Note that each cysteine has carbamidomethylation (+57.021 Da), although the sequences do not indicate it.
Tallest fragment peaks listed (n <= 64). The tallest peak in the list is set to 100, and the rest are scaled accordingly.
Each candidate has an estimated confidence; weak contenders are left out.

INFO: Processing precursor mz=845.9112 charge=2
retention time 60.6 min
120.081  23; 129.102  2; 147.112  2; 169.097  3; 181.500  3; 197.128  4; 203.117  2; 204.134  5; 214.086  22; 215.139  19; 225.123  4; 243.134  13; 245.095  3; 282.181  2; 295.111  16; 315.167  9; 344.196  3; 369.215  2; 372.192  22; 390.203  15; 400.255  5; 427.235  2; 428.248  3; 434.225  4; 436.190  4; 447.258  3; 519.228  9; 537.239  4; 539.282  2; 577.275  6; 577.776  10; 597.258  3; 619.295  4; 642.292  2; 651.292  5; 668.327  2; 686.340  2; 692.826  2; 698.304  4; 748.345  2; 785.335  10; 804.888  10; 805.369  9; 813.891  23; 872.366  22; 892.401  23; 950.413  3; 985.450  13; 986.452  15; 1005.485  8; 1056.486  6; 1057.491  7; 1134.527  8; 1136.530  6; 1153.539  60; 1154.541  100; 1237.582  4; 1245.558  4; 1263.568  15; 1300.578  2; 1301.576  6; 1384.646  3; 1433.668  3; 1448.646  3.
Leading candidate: SGLGIEEISGGEDNSVK
Conf.: very high, 99%
Theoretical neutral mass: 1689.8057 Da; Precursor mass error: +1.3 ppm; Intensity explained: 17%; Bonds covered: 10 of 16; Protein match: Uncharacterized protein (KIW84_074231, A0A9D4VT82); Location: 74-90; Species: Pisum sativum; Residues whose order the peaks leave open: S1-L3, G11-D13, N14-V16
Fragment assignments:
120.081  23 "unassigned"; 129.102  2 "y1-H2O"; 147.112  2 "y1"; 169.097  3 "unassigned"; 181.500  3 "unassigned"; 197.128  4 "unassigned"; 203.117  2 "unassigned"; 204.134  5 "unassigned"; 214.086  22 "unassigned"; 215.139  19 "unassigned"; 225.123  4 "unassigned"; 243.134  13 "unassigned"; 245.095  3 "unassigned"; 282.181  2 "unassigned"; 295.111  16 "unassigned"; 315.167  9 "b4"; 344.196  3 "unassigned"; 369.215  2 "unassigned"; 372.192  22 "unassigned"; 390.203  15 "unassigned"; 400.255  5 "a5"; 427.235  2 "unassigned"; 428.248  3 "b5"; 434.225  4 "unassigned"; 436.190  4 "unassigned"; 447.258  3 "y4"; 519.228  9 "unassigned"; 537.239  4 "unassigned"; 539.282  2 "b6-H2O"; 577.275  6 "unassigned"; 577.776  10 "unassigned"; 597.258  3 "unassigned"; 619.295  4 "unassigned"; 642.292  2 "unassigned"; 651.292  5 "unassigned"; 668.327  2 "b7-H2O"; 686.340  2 "b7"; 692.826  2 "unassigned"; 698.304  4 "unassigned"; 748.345  2 "y7"; 785.335  10 "unassigned"; 804.888  10 "unassigned"; 805.369  9 "y8"; 813.891  23 "unassigned"; 872.366  22 "unassigned"; 892.401  23 "y9"; 950.413  3 "unassigned"; 985.450  13 "unassigned"; 986.452  15 "unassigned"; 1005.485  8 "y10"; 1056.486  6 "unassigned"; 1057.491  7 "unassigned"; 1134.527  8 "y11"; 1136.530  6 "unassigned"; 1153.539  60 "unassigned"; 1154.541  100 "unassigned"; 1237.582  4 "unassigned"; 1245.558  4 "y12-H2O"; 1263.568  15 "y12"; 1300.578  2 "unassigned"; 1301.576  6 "unassigned"; 1384.646  3 "unassigned"; 1433.668  3 "y14"; 1448.646  3 "unassigned".

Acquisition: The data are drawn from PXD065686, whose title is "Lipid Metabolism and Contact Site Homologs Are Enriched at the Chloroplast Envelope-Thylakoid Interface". Sample species: Lathyrus oleraceus. Recorded for this sample: material: chloroplast membrane fraction; extract: sucrose gradient membrane fraction, in-gel tryptic digest. Proteolysis: trypsin. The spectra were recorded on Orbitrap Eclipse.